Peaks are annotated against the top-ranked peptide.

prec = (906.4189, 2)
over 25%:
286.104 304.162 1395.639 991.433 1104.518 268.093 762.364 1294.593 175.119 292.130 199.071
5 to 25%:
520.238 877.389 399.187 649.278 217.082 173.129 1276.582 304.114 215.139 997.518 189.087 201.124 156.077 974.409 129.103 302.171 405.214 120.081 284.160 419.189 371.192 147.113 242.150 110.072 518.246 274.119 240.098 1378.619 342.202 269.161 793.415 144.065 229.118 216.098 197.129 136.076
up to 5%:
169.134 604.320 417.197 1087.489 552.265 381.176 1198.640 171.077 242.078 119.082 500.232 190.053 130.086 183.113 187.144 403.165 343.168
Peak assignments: b3-H2O (286.104), y2 (304.162), y11 (1395.639), y8 (991.433), y9 (1104.518), y6 (762.364), y10 (1294.593), y1 (175.119), TW(kyn) internal (292.130), b2-H2O (199.071), y4 (520.238), y7 (877.389), b4-H2O (399.187), y5 (649.278), b2 (217.082), SI-CO internal (173.129), y10-H2O (1276.582), b3 (304.114), IT internal (215.139), a2 (189.087), SI internal (201.124), y8-NH3 (974.409), TSI internal (302.171), ITW(kyn) internal (405.214), TSI-H2O internal (284.160), y3 (419.189), b5 (518.246), TW(kyn)-H2O internal (274.119), y11-NH3 (1378.619), DL internal (229.118), IT-H2O internal (197.129), b4 (417.197), y9-NH3 (1087.489), b5-H2O (500.232), SI-H2O internal (183.113), IT-CO internal (187.144)
Sequence: DTSITW(kyn)LNDLETDER (90%)
Chemical formula: C75H118N20O32
Monoisotopic mass: 1810.8221 Da
Bond coverage: 13 of 14
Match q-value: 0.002
From protein: UDP-glucose:glycoprotein glucosyltransferase (LOC118262403, A0A9R0CUB4)
Protein positions: 462-476
Stretches of unproven order: D1-T2

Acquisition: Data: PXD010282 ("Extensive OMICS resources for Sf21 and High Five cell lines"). The study's record names Spodoptera frugiperda and Trichoplusia ni. Conditions of this sample: strain: Sf21; material: cells; extract: tryptic peptides, high pH reversed-phase prefractionated; method: MaxQuant Andromeda peak list, HCD FTMS. Proteins were proteolysed with trypsin. Where isotope peaks gave a fragment's charge, it was converted to its singly charged m/z.